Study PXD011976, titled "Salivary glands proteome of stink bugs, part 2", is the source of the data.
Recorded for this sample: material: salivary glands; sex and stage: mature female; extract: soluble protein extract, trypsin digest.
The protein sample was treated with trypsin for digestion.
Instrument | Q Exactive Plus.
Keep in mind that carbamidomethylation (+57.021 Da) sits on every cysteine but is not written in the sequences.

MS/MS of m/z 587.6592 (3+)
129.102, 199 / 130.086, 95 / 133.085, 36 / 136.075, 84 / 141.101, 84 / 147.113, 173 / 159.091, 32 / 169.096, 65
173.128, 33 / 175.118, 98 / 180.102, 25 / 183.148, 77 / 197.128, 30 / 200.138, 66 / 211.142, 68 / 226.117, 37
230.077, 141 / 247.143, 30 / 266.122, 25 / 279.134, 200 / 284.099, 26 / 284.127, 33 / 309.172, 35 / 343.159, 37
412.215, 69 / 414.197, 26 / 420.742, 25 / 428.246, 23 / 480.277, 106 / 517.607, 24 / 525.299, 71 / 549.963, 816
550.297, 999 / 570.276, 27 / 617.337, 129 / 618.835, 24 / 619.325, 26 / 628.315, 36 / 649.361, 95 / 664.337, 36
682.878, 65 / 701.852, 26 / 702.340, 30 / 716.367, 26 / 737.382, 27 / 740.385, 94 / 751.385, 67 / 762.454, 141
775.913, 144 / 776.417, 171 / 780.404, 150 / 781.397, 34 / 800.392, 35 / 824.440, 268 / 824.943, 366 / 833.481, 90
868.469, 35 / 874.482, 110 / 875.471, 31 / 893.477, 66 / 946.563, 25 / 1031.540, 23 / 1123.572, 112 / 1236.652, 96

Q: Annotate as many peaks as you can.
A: 129.102: y1-H2O, 130.086: y1-NH3, 136.075: Y immonium, 147.113: y1, 183.148: a2, 197.128: y3++, 211.142: b2, 309.172: y5++, 412.215: int(PADK), 428.246: int(ADKL), 480.277: y4, 517.607: y13+++, 525.299: b5, 549.963: y14+++, 550.297: y14+++ iso1, 617.337: y5, 618.835: y10++, 682.878: y11++, 740.385: y12++, 775.913: y13++, 776.417: y13++ iso1, 780.404: y6, 824.440: y14++, 824.943: y14++ iso1, 868.469: b8, 875.471: y7-H2O, 893.477: y7, 1123.572: y9, 1236.652: y10

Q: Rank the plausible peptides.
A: IPADKLTELYHSFVK
Est. probability: 99%